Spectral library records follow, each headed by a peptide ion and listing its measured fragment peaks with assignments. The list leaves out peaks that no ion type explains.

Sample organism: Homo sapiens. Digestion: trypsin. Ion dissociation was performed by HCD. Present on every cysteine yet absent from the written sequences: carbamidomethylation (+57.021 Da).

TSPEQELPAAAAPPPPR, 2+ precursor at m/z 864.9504
BEGIN PEAKS
227.103 = 5 internal PE
355.162 = 11 internal PEQ
369.226 = 3 y_3
371.195 = 3 internal QEL
415.186 = 1 b_4
466.279 = 6 y_4
484.205 = 8 internal PEQE
525.235 = 1 b_5-18
543.246 = 3 b_5
563.331 = 66 y_5
597.290 = 15 internal PEQEL
634.368 = 15 y_6
654.276 = 5 b_6-18
657.863 = 2 y_13^2
672.286 = 9 b_6
705.406 = 10 y_7
757.375 = 3 a_7
762.405 = 3 y_15-17^2
767.360 = 13 b_7-18
770.912 = 60 y_15^2
771.412 = 78 y_15^2 isotope
776.442 = 5 y_8
785.369 = 26 b_7
814.426 = 3 y_16^2
847.473 = 3 y_9
855.950 = 4 parent-18^2
856.448 = 7 parent-18^2 isotope
944.533 = 100 y_10
1024.498 = 4 b_10
1057.619 = 16 y_11
1095.537 = 4 b_11
1148.558 = 3 b_12-18
1149.556 = 5 b_12-18 isotope
1166.572 = 18 b_12
1186.654 = 10 y_12
1263.623 = 1 b_13
1314.712 = 3 y_13
1315.725 = 4 y_13 isotope
END PEAKS
P(correct): 99%

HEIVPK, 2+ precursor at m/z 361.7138
BEGIN PEAKS
110.072 = 60 imm(H)
129.103 = 32 y_1-18
130.087 = 10 y_1-17
147.113 = 29 y_1
215.139 = 2 internal EI-28
226.156 = 29 y_2-18
227.139 = 5 y_2-17
239.114 = 12 a_2
243.135 = 5 internal EI
244.166 = 87 y_2
249.099 = 10 b_2-18
267.109 = 57 b_2
342.203 = 1 internal EIV
343.235 = 7 y_3
352.198 = 2 a_3
380.194 = 65 b_3
451.268 = 15 a_4
456.318 = 8 y_4
461.252 = 2 b_4-18
479.262 = 100 b_4
576.319 = 2 b_5
585.362 = 14 y_5
END PEAKS
P(correct): 99%

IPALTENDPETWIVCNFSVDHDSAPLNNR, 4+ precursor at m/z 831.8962
BEGIN PEAKS
230.078 = 43 internal ND
260.106 = 13 internal VC
260.140 = 12 internal TW-28
275.081 = 13 internal CN
282.182 = 16 b_3
288.135 = 22 internal TW
374.147 = 11 internal VCN
403.204 = 13 y_3
512.258 = 12 y_9^2
613.343 = 82 y_5
684.385 = 19 y_6
736.346 = 11 y_13^2
771.409 = 44 y_7
793.373 = 13 y_14^2
836.428 = 26 b_8-18
837.409 = 18 b_8-17
854.427 = 100 b_8
873.381 = 42 y_15^2
886.440 = 33 y_8
922.923 = 60 y_16^2
979.460 = 24 y_17^2
1023.497 = 37 y_9
1080.526 = 38 b_10
1138.530 = 38 y_10
1163.561 = 60 b_11-18
1181.573 = 38 b_11
1237.584 = 11 y_11
1238.587 = 14 y_11 isotope
1324.619 = 19 y_12
1367.634 = 12 b_12
END PEAKS
P(correct): 98%

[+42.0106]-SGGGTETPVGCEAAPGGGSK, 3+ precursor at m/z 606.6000
BEGIN PEAKS
129.103 = 25 y_1-18
133.044 = 12 imm(C(cam))
147.113 = 22 y_1
169.061 = 20 b_2-18
244.093 = 20 b_3
259.108 = 16 internal GGGS
291.170 = 12 y_3
301.117 = 10 b_4
384.153 = 16 b_5-18
405.213 = 10 y_5
502.263 = 100 y_6
513.193 = 13 b_6-18
573.303 = 35 y_7
614.243 = 27 b_7-18
644.343 = 23 y_8
773.387 = 20 y_9
990.434 = 26 y_11
END PEAKS
P(correct): 90%

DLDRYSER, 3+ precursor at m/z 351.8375
BEGIN PEAKS
112.087 = 7 imm(R-17)
136.076 = 14 imm(Y)
157.109 = 2 y_1-18
158.093 = 11 y_1-17
175.119 = 42 y_1
201.124 = 100 a_2
217.083 = 2 internal SE
229.119 = 5 b_2
272.136 = 6 internal DR
286.151 = 3 y_2-18
304.162 = 10 y_2
355.683 = 10 y_5^2
391.194 = 24 y_3
404.687 = 2 y_6-17^2
407.204 = 4 internal RYS
413.197 = 27 y_6^2
469.740 = 3 y_7^2
482.236 = 2 b_4-18
500.245 = 2 b_4
522.233 = 4 internal DRYS
536.247 = 4 y_4-18
554.258 = 23 y_4
808.359 = 2 y_6-17
END PEAKS
P(correct): 99%